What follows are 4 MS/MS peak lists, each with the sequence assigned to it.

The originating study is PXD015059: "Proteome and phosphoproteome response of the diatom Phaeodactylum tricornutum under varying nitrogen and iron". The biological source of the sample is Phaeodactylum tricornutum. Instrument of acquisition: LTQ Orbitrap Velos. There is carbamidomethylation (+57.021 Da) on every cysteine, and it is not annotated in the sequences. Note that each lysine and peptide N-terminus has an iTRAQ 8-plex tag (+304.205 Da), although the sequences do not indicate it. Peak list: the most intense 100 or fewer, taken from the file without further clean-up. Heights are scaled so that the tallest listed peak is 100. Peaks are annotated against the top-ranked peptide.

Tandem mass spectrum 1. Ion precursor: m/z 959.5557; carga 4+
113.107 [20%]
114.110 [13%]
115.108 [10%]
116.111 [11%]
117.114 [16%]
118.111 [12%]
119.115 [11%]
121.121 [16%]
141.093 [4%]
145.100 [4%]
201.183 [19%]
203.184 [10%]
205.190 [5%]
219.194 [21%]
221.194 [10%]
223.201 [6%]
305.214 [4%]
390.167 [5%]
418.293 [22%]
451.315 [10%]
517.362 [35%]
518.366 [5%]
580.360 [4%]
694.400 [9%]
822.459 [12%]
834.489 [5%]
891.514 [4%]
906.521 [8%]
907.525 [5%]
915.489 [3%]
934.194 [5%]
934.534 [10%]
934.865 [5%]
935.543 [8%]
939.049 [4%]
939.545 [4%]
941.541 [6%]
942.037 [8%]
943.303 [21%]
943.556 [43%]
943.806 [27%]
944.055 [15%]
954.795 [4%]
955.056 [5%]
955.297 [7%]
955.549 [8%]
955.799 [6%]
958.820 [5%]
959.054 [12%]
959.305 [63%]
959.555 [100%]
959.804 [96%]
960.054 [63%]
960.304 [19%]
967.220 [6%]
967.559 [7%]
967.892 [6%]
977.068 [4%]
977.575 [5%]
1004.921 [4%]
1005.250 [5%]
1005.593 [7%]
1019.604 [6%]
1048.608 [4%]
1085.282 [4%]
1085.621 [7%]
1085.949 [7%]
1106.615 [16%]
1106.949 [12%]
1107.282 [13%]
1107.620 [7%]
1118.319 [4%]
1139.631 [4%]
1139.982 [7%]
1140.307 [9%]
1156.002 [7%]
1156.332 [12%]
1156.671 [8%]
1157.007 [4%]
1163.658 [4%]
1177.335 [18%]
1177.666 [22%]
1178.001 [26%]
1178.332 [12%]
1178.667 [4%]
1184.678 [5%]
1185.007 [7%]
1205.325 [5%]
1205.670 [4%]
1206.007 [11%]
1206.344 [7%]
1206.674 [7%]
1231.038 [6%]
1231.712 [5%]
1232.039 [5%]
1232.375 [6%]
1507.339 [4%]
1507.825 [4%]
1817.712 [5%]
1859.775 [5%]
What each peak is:
mz,ion
451.315,y1
580.360,y2
694.400,y3
822.459,y4
1163.658,y7
977.068,y11 2+
1106.615,y20 3+
1139.631,y21 3+
418.293,b1
517.362,b2
906.521,b5
1019.604,b6
941.541,b11 2+
934.194,b16 3+
967.220,b17 3+
1004.921,b18 3+
943.303,prec-CH4SO 4+
954.795,prec-H2O 4+
955.056,prec-NH3 4+
959.305,prec 4+
390.167,PYE internal
305.214,cleaved tag
113.107,reporter ion
114.110,reporter ion
115.108,reporter ion
116.111,reporter ion
117.114,reporter ion
118.111,reporter ion
119.115,reporter ion
121.121,reporter ion
518.366,b2 M+1
907.525,b5 M+1
934.534,b16 3+ M+1
934.865,b16 3+ M+2
942.037,b11 2+ M+1
943.556,prec-CH4SO 4+ M+1
943.806,prec-CH4SO 4+ M+2
944.055,prec-CH4SO 4+ M+3
955.297,prec-NH3 4+ M+1
955.549,prec-NH3 4+ M+2
955.799,prec-NH3 4+ M+3
959.555,prec 4+ M+1
959.804,prec 4+ M+2
960.054,prec 4+ M+3
967.559,b17 3+ M+1
967.892,b17 3+ M+2
977.575,y11 2+ M+1
1005.250,b18 3+ M+1
1005.593,b18 3+ M+2
1106.949,y20 3+ M+1
1107.282,y20 3+ M+2
1107.620,y20 3+ M+3
1139.982,y21 3+ M+1
1140.307,y21 3+ M+2
Proposed sequence: LVPYEIISDKDKPM[Oxidation]IEVIQNEK with an M+1 precursor, strong; LVPYEIISDKDKP[Oxidation]MIEVIQNEK with an M+1 precursor, very weak
Modified residues: oxidation on M14 | Backbone bonds with an ion: 12 of 21 | Precursor neutral mass: 3834.194 Da (M+1 peak) | Stretches of unproven order: P3-E5, I7-D11, K12-I15

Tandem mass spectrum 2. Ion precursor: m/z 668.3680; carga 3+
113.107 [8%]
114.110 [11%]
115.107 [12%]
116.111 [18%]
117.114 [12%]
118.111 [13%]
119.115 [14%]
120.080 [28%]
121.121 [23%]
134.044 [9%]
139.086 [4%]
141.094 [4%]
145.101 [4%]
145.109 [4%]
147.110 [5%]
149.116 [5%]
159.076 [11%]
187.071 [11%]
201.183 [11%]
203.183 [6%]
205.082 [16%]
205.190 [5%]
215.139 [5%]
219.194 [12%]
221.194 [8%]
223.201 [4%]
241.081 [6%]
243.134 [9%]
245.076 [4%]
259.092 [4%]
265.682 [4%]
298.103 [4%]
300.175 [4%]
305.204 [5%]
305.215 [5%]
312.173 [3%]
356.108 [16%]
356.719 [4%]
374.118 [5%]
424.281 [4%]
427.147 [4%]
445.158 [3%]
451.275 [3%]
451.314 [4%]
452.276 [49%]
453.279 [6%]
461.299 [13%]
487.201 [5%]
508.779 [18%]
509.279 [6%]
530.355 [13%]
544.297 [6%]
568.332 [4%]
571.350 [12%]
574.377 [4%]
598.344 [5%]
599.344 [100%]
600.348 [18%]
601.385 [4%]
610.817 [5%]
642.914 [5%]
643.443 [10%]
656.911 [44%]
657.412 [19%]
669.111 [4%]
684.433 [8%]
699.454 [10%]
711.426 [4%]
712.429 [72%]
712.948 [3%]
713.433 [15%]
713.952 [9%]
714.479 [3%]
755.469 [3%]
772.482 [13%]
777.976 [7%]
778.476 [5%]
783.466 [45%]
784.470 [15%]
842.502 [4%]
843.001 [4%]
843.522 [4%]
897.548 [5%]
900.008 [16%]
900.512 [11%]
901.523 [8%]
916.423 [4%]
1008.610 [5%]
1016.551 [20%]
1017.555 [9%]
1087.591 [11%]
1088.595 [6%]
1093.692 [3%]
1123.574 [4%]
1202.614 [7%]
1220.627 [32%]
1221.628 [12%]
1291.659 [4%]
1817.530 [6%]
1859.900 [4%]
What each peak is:
mz,ion
134.044,y1
205.082,y2
1123.574,y7
1220.627,y8
610.817,y8 2+
1291.659,y9
452.276,b1
599.344,b2
712.429,b3
783.466,b4
656.911,b6 2+
777.976,b8 2+
842.502,b9 2+
900.008,b10 2+
187.071,y2-H2O
1202.614,y8-H2O
424.281,a1
571.350,a2
684.433,a3
755.469,a4
215.139,IE-CO internal
241.081,EE-H2O internal
243.134,IE internal
245.076,ED internal
259.092,EE internal
356.108,EED-H2O internal
374.118,EED internal
445.158,EEDA internal
487.201,IEED internal
530.355,PK internal
643.443,PKI internal
714.479,LAPK internal
772.482,PKIE internal
901.523,PKIEE internal
1016.551,PKIEED internal
305.215,cleaved tag
113.107,reporter ion
114.110,reporter ion
115.107,reporter ion
116.111,reporter ion
117.114,reporter ion
118.111,reporter ion
119.115,reporter ion
121.121,reporter ion
453.279,b1 M+1
600.348,b2 M+1
657.412,b6 2+ M+1
713.433,b3 M+1
778.476,b8 2+ M+1
784.470,b4 M+1
843.001,b9 2+ M+1
900.512,b10 2+ M+1
1017.555,PKIEED internal M+1
1221.628,y8 M+1
Proposed sequence: FFLAPKIEEDAD, very strong
Modified residues: only the fixed ones | Backbone bonds with an ion: 10 of 11 | Precursor neutral mass: 2002.082 Da | Stretches of unproven order: I7-E8

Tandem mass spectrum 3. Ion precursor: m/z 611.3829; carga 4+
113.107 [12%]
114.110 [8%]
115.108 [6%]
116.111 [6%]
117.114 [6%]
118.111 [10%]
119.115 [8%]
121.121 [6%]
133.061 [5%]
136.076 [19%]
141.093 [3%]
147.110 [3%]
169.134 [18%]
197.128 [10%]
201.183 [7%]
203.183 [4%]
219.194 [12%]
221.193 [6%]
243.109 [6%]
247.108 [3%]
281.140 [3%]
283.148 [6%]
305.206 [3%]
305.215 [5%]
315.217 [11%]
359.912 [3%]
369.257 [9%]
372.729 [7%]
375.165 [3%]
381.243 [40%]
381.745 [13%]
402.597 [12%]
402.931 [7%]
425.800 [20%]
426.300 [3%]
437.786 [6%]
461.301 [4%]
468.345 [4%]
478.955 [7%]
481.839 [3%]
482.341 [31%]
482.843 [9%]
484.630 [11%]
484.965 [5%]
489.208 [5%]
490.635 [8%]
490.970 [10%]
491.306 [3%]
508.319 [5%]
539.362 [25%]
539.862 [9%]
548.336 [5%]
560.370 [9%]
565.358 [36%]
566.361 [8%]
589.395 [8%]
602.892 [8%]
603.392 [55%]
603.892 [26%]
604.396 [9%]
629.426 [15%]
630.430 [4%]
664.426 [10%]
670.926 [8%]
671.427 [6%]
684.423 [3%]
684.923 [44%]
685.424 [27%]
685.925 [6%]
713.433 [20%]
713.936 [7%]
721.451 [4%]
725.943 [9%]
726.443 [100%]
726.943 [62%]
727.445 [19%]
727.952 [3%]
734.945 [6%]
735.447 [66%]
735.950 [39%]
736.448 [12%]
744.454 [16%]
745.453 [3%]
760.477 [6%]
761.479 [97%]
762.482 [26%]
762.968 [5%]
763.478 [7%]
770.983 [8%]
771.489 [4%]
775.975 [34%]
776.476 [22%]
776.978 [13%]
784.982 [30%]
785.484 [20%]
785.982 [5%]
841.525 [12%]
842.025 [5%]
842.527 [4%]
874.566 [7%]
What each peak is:
mz,ion
133.061,y1
565.358,y2
664.426,y3
761.479,y4
381.243,y4 2+
874.566,y5
437.786,y5 2+
369.257,b1 2+
425.800,b2 2+
482.341,b3 2+
539.362,b4 2+
603.392,b5 2+
684.923,b6 2+
735.447,b7 2+
784.982,b8 2+
841.525,b9 2+
548.336,y2-NH3
744.454,y4-NH3
372.729,y4-NH3 2+
726.443,b7-H2O 2+
775.975,b8-H2O 2+
169.134,PV-CO internal
197.128,PV internal
243.109,NQ internal
629.426,PVK internal
136.076,imm Y
305.215,cleaved tag
113.107,reporter ion
114.110,reporter ion
115.108,reporter ion
116.111,reporter ion
117.114,reporter ion
118.111,reporter ion
119.115,reporter ion
121.121,reporter ion
381.745,y4 2+ M+1
426.300,b2 2+ M+1
482.843,b3 2+ M+1
539.862,b4 2+ M+1
566.361,y2 M+1
603.892,b5 2+ M+1
604.396,b5 2+ M+2
630.430,PVK internal M+1
685.424,b6 2+ M+1
685.925,b6 2+ M+2
726.943,b7-H2O 2+ M+1
727.445,b7-H2O 2+ M+2
727.952,b7-H2O 2+ M+3
735.950,b7 2+ M+1
736.448,b7 2+ M+2
745.453,y4-NH3 M+1
762.482,y4 M+1
763.478,y4 M+2
776.476,b8-H2O 2+ M+1
776.978,b8-H2O 2+ M+2
785.484,b8 2+ M+1
785.982,b8 2+ M+2
842.025,b9 2+ M+1
842.527,b9 2+ M+2
Proposed sequence: KLINQYTVLPVKN, very strong
Modified residues: only the fixed ones | Backbone bonds with an ion: 12 of 12 | Precursor neutral mass: 2441.502 Da | Stretches of unproven order: none

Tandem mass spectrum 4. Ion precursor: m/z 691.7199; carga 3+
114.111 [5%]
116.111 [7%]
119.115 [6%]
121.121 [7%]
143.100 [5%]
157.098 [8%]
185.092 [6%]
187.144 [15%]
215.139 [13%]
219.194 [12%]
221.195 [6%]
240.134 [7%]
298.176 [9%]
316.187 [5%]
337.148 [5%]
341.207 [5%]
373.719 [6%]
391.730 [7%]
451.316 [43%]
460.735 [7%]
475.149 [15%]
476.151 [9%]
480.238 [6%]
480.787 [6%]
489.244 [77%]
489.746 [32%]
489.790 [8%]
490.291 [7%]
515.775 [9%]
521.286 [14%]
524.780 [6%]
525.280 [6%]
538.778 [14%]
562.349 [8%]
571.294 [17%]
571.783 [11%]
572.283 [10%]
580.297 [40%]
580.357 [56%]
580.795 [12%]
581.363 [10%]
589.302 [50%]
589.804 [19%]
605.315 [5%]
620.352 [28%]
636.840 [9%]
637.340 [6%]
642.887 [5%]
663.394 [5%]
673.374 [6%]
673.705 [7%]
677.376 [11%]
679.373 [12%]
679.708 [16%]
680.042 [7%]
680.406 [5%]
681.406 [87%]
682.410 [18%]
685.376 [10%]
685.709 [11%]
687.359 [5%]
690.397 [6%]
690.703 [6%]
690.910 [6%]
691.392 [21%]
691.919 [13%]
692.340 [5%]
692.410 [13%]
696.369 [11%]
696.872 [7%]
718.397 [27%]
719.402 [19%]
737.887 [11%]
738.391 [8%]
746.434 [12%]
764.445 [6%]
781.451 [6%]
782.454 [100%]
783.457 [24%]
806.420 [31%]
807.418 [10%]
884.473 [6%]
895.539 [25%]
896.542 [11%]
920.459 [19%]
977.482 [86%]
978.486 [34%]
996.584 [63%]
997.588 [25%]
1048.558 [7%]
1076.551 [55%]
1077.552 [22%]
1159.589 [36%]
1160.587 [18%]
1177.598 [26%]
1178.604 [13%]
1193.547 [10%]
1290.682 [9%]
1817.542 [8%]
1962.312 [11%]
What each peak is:
mz,ion
451.316,y1
580.357,y2
681.406,y3
341.207,y3 2+
782.454,y4
391.730,y4 2+
895.539,y5
996.584,y6
521.286,b2
620.352,b3
677.376,b4
806.420,b5
920.459,b6
977.482,b7
1076.551,b8
1177.598,b9
1290.682,b10
562.349,y2-H2O
663.394,y3-H2O
764.445,y4-H2O
489.790,y6-H2O 2+
1159.589,b9-H2O
1048.558,a8
685.376,prec-H2O 3+
157.098,VG internal
187.144,TL-CO internal
215.139,TL internal
298.176,TLT-H2O internal
316.187,TLT internal
114.111,reporter ion
116.111,reporter ion
119.115,reporter ion
121.121,reporter ion
490.291,y6-H2O 2+ M+1
581.363,y2 M+1
682.410,y3 M+1
685.709,prec-H2O 3+ M+1
783.457,y4 M+1
807.418,b5 M+1
896.542,y5 M+1
978.486,b7 M+1
997.588,y6 M+1
1077.552,b8 M+1
1160.587,b9-H2O M+1
1178.604,b9 M+1
Proposed sequence: SEVGENGVTLTTEK with an M+1 precursor, very strong
Modified residues: only the fixed ones | Backbone bonds with an ion: 12 of 13 | Precursor neutral mass: 2072.138 Da (M+1 peak) | Stretches of unproven order: S1-E2